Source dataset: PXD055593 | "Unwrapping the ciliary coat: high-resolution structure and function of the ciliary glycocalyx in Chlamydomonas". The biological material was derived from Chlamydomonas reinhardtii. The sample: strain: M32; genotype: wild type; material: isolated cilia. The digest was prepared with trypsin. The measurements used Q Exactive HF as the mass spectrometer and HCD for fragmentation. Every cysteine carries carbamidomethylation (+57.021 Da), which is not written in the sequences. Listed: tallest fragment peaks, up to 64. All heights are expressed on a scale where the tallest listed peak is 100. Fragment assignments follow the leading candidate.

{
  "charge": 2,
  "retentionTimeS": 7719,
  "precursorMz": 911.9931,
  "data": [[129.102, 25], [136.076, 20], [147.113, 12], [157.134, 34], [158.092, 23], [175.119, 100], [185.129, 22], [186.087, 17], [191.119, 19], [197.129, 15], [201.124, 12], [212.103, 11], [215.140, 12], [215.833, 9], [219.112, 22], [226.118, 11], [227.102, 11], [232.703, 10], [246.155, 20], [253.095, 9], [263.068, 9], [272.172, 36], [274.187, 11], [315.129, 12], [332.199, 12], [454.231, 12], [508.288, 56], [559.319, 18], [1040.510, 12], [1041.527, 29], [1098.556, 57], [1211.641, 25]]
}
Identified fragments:
175.12 → y1
1098.56 → y12
157.13 → a2
1041.53 → y11
1211.64 → y13
158.09 → y1-NH3
185.13 → b2
246.16 → y2
559.32 → y5
186.09 → internal-GQ
315.13 → internal-GQE
226.12 → internal-GPA
Sequences that fit:
* ALGQELLGPAAAGDIAEAR | high, 90%
Modified residues: none
Explained intensity: 52%
Stretches of unproven order: A1-L2, G3-L6, P9-D14, I15-E17